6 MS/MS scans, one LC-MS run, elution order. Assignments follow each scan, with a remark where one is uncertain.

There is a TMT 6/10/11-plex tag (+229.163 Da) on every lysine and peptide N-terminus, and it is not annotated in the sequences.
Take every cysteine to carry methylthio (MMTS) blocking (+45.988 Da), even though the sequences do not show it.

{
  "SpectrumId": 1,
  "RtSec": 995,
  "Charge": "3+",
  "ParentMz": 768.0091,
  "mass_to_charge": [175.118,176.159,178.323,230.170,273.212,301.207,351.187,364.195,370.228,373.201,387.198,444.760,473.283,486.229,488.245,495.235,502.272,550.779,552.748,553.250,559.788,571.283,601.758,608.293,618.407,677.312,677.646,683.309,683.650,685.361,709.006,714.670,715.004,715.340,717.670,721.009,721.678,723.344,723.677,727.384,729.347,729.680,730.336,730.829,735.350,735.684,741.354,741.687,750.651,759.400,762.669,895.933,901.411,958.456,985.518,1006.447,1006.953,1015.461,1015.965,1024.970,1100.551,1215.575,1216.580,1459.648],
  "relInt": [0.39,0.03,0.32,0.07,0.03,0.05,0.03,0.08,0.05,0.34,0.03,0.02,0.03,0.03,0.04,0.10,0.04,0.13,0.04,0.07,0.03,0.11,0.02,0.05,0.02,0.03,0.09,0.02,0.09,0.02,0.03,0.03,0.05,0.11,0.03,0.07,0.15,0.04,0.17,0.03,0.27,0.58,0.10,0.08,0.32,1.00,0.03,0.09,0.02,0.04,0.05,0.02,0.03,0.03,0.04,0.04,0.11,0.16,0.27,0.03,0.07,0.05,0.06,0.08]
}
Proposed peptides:
#1 AS(ph)VRGSSEDDEDTRTPDR (likely, 80%)
#2 ASVRGS(ph)SEDDEDTRTPDR (unlikely, 10%)
#3 ASVRGSS(ph)EDDEDTRTPDR (unlikely, 5%)
The fragments leave the site open.
Protein match: LEM domain-containing protein 2 (Lemd2, Q6DVA0); Position in protein: 144-161; Species: Mus musculus; Neutral mass: 2301.005 Da
Fragment assignments for the first candidate:
ion	m/z
y1	175.118
y3	387.198
y4	488.245
y6²⁺	373.201
y8²⁺	495.235
y9²⁺	552.748
b1	301.207
y6-H2O	727.384
y6-H2O²⁺	364.195
y8-H2O²⁺	486.229
b2-H3PO4	370.228
b8-H3PO4	985.518
b9-H3PO4	1100.551
b9-H3PO4²⁺	550.779
b10-H3PO4	1215.575
b10-H3PO4²⁺	608.293
b12-H3PO4	1459.648
b17-H3PO4²⁺	1015.461
a1	273.212
parent-H3PO4³⁺	735.350
tag ion	230.170
b17-H3PO4²⁺ isotope	1015.965
b10-H3PO4 isotope	1216.580

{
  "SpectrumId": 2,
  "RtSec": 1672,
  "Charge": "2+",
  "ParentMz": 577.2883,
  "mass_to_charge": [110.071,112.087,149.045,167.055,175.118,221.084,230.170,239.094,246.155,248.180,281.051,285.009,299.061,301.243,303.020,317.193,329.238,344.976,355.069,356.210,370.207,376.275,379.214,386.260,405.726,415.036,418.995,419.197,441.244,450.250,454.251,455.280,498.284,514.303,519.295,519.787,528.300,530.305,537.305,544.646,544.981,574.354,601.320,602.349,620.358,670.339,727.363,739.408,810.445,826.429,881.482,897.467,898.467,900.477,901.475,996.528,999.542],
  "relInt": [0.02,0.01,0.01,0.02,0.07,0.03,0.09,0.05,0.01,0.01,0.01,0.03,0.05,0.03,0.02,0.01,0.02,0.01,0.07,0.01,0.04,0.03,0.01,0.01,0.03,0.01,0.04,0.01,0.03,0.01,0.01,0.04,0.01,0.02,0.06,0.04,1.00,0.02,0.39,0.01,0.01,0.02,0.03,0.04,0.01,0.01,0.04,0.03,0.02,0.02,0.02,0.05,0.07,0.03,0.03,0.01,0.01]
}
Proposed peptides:
#1 VGS(ph)FHAAR (confident, 99%)
Chemical formula: C45[13C]4H78N14[15N]O15P; Share of listed intensity explained: 57%; Bonds covered: 7 of 7; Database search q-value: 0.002; Protein match: Vitamin K-dependent protein S (Pros1, Q08761); Position in protein: 94-101; Species: Mus musculus; Neutral mass: 1152.562 Da
Fragment assignments:
ion	m/z
y1	175.118
y2	246.155
y3	317.193
y4	454.251
y5	601.320
b1	329.238
b2	386.260
b5²⁺	419.197
y6-H3PO4	670.339
y7-H3PO4	727.363
b3-H3PO4	455.280
b4-H3PO4	602.349
b5-H3PO4	739.408
b5-H3PO4²⁺	370.207
b6-H3PO4	810.445
b6-H3PO4²⁺	405.726
b7-H3PO4	881.482
b7-H3PO4²⁺	441.244
a1	301.243
parent-H3PO4²⁺	528.300
imm. H	110.071
imm. R-NH3	112.087
tag ion	230.170

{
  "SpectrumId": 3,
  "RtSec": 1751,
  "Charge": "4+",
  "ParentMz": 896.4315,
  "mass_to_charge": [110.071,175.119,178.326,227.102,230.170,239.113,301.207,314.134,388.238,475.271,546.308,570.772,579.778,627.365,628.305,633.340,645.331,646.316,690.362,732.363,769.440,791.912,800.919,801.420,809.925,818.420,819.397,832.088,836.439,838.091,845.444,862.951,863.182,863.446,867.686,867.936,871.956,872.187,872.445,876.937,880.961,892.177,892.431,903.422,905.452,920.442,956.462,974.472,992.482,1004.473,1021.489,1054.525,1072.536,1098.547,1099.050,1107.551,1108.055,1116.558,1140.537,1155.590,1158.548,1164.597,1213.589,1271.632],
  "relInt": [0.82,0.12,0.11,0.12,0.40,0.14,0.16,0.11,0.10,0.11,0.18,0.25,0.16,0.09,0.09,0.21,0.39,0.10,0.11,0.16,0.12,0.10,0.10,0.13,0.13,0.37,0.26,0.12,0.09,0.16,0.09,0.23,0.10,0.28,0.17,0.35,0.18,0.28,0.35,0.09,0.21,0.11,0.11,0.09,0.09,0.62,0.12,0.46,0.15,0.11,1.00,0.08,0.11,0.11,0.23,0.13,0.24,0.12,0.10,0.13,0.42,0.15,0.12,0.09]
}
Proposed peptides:
#1 ASSASGQSSPGKDAAPES(ph)SALHTTSSPTSQGR (possible, 60%)
#2 ASSASGQSSPGKDAAPESS(ph)ALHTTSSPTSQGR (unlikely, 35%)
The fragments leave the site open.
Protein match: FH1/FH2 domain-containing protein 3 (Fhod3, Q76LL6); Position in protein: 434-465; Species: Mus musculus; Neutral mass: 3581.697 Da
Fragment assignments for the first candidate:
ion	m/z
y1	175.119
y6	645.331
y7	732.363
y8	819.397
y9	920.442
y10	1021.489
y11	1158.548
y11²⁺	579.778
y12	1271.632
b1	301.207
b2	388.238
b3	475.271
b4	546.308
b5	633.340
b6	690.362
b7	818.420
b8	905.452
b9	992.482
b13²⁺	809.925
b14²⁺	845.444
b15²⁺	880.961
y6-NH3	628.305
y9-NH3	903.422
y11-H2O	1140.537
y11-H2O²⁺	570.772
b9-H2O	974.472
b13-H2O²⁺	800.919
b14-H2O²⁺	836.439
b15-H2O²⁺	871.956
b15-NH3²⁺	872.445
b20-H3PO4²⁺	1107.551
parent-NH3⁴⁺	892.177
int(PE)	227.102
int(HT)	239.113
int(PGKD)	627.365
int(PGKDAA)	769.440
imm. H	110.071
tag ion	230.170
b13-H2O²⁺ isotope	801.420
parent-NH3⁴⁺ isotope	892.431
b20-H3PO4²⁺ isotope	1108.055

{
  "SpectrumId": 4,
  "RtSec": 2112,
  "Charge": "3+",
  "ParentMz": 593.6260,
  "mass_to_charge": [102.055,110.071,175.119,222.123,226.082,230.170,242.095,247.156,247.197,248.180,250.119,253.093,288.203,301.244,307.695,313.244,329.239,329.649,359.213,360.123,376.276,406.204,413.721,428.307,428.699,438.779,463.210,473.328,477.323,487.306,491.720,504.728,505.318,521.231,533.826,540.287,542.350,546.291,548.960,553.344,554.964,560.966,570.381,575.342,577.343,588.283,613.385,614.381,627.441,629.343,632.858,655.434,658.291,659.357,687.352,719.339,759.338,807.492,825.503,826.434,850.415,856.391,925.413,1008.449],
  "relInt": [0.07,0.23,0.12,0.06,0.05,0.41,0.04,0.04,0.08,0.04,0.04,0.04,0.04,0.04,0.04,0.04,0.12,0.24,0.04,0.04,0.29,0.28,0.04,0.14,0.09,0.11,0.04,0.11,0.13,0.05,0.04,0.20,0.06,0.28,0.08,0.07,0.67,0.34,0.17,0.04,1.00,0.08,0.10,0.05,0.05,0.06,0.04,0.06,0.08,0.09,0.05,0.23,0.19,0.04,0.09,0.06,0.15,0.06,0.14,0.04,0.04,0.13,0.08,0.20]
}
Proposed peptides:
#1 VVNITS(ph)PTHDGSSR (confident, 99%)
Chemical formula: C68[13C]4H121N21[15N]O28P; Share of listed intensity explained: 46%; Bonds covered: 10 of 13; Protein match: ETS-related transcription factor Elf-2 (Elf2, Q9JHC9); Position in protein: 358-371; Species: Mus musculus; Neutral mass: 1777.856 Da
Fragment assignments:
ion	m/z
y1	175.119
y4	406.204
y5	521.231
y6	658.291
y6²⁺	329.649
y7	759.338
y8	856.391
y8²⁺	428.699
b1	329.239
b2	428.307
b3	542.350
b4	655.434
y9-H3PO4	925.413
y9-H3PO4²⁺	463.210
b6-H3PO4	825.503
a1	301.244
a4	627.441
parent-H3PO4³⁺	560.966
int(HD)	253.093
imm. H	110.071
tag ion	230.170

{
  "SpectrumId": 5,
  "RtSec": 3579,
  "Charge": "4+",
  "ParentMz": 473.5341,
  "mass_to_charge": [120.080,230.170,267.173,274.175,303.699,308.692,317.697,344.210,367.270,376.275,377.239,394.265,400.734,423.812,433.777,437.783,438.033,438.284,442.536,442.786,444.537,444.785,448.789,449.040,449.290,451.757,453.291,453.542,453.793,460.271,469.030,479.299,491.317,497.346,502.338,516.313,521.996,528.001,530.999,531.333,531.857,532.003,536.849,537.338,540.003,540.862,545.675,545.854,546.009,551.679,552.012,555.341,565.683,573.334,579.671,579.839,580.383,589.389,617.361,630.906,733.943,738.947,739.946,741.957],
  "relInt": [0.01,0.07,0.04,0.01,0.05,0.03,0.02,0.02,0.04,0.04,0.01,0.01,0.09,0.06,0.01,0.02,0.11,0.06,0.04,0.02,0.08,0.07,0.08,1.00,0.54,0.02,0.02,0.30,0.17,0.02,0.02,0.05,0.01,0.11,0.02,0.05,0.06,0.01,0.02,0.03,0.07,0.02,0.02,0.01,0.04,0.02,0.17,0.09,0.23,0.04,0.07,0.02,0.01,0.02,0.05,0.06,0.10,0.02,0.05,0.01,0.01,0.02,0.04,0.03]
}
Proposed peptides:
#1 FRTPS(ph)FLKK (likely, 70%)
#2 FRT(ph)PSFLKK (unlikely, 25%)
The fragments leave the site open.
Neutral mass: 1890.107 Da
Fragment assignments for the first candidate:
ion	m/z
y1	376.275
y2²⁺	367.270
y3²⁺	423.812
y4²⁺	497.346
b1	377.239
b2²⁺	267.173
b3²⁺	317.697
y5-H3PO4²⁺	531.857
y6-H3PO4²⁺	580.383
y7-H3PO4²⁺	630.906
b2-NH3	516.313
b3-NH3	617.361
b3-H2O²⁺	308.692
b5-H3PO4²⁺	400.734
parent-H3PO4⁴⁺	449.040
parent-H2O⁴⁺	469.030
imm. F	120.080
tag ion	230.170
parent-H3PO4⁴⁺ isotope	449.290

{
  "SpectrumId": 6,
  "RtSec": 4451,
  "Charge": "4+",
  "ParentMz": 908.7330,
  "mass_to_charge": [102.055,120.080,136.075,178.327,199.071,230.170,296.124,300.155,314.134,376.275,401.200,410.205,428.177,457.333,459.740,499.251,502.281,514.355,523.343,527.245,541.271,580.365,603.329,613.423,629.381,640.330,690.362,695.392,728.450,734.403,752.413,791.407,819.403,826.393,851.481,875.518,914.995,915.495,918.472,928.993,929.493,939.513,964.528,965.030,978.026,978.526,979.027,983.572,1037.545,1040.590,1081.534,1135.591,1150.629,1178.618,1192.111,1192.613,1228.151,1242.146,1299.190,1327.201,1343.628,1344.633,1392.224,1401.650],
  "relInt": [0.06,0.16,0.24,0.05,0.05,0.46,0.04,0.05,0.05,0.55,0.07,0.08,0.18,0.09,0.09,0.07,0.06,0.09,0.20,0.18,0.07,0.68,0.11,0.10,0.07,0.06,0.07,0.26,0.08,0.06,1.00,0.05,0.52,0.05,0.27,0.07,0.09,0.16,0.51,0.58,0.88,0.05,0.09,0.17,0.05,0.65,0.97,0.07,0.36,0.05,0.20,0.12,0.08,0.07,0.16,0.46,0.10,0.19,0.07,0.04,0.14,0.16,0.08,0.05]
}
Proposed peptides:
#1 ASNTSEVYFDGVKVPSENVLGEVGDGFK (confident, 99%)
Chemical formula: C154[13C]12H258N35[15N]3O52; Share of listed intensity explained: 81%; Bonds covered: 18 of 27; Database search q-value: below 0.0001; Protein match: Very long-chain specific acyl-CoA dehydrogenase, mitochondrial (Acadvl, P50544); Position in protein: 305-332; Species: Mus musculus; Neutral mass: 3630.903 Da
Fragment assignments:
ion	m/z
y1	376.275
y2	523.343
y3	580.365
y4	695.392
y5	752.413
y6	851.481
y8	1037.545
y9	1150.629
b3	502.281
b4	603.329
b5	690.362
b6	819.403
b7	918.472
b8	1081.534
b10	1343.628
b13²⁺	928.993
b14²⁺	978.526
b18²⁺	1192.111
y5-H2O	734.403
a6	791.407
int(PSE-H2O)	296.124
int(LGE)	300.155
int(PSE)	314.134
int(VYF)	410.205
int(PSEN)	428.177
int(VK)	457.333
int(GVK)	514.355
int(PSENV)	527.245
int(GVKV)	613.423
int(DGVK)	629.381
int(PSENVL)	640.330
imm. E	102.055
imm. F	120.080
imm. Y	136.075
tag ion	230.170
b13²⁺ isotope	929.493
b14²⁺ isotope	979.027
b10 isotope	1344.633

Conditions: The sample originates from Mus musculus. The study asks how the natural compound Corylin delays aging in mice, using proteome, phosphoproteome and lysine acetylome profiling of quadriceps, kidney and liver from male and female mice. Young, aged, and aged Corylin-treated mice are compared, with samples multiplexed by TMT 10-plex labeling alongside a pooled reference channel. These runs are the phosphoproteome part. The sample: strain: C57BL/6J; material: quadriceps muscle; extract: TiO2 phosphopeptide enrichment (acetyl-lysine flow-through); sex: female; mixed groups: young, aged, aged + Corylin, pooled reference. Cleavage enzyme: trypsin. Spectrometer: Orbitrap Fusion Lumos.